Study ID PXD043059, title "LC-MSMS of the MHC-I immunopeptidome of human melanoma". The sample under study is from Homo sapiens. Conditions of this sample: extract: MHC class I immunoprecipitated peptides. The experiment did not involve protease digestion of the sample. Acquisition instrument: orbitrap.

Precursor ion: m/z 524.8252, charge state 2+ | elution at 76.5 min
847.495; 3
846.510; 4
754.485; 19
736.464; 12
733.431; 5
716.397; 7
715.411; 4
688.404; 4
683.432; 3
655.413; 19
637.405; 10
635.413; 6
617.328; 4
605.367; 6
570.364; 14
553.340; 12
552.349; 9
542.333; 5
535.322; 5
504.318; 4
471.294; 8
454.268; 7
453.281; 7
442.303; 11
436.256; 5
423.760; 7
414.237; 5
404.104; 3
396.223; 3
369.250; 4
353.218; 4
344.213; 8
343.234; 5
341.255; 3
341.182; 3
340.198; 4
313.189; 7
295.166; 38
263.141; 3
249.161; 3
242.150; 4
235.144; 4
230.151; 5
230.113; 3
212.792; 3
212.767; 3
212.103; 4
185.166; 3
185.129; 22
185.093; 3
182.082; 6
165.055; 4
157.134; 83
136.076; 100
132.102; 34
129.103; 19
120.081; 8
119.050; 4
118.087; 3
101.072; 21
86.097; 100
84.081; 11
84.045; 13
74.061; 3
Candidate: ALQTKLVYL
Reliability: near certain
Modified residues: none | Mass error: +2.9 ppm | Intensity explained: 76% | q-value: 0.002 | Protein: Plexin-C1 (PLXNC1, O60486) | Species: Homo sapiens | Order not fixed by the main ion series: A1-L2
Annotated peaks: Imm-L/I at 86.097 | Imm-Y at 136.076 | a2 at 157.134 | y2 at 295.166 | y1 at 132.102 | b2 at 185.129 | Imm-Q at 101.072 | b6 at 655.413 | b7 at 754.485 | Imm-Q-17 at 84.045 | y6 at 736.464 | Imm-K-17 at 84.081 | int TKLV at 442.303 | b6-18 at 637.405 | int LQTK at 471.294 | b3 at 313.189 | y7-18^2+ at 423.760 | y5 at 635.413 | int TK at 230.151 | b4 at 414.237 | int TKL at 343.234 | b5 at 542.333 | int LQ at 242.150 | int QT-18 at 212.103 | int KLVY at 504.318 | y7-18 at 846.510 | int VY-28 at 235.144 | int KLV at 341.255 | y7-17 at 847.495 | int QT at 230.113 | Imm-T at 74.061 | int VY at 263.141 | b4-18 at 396.223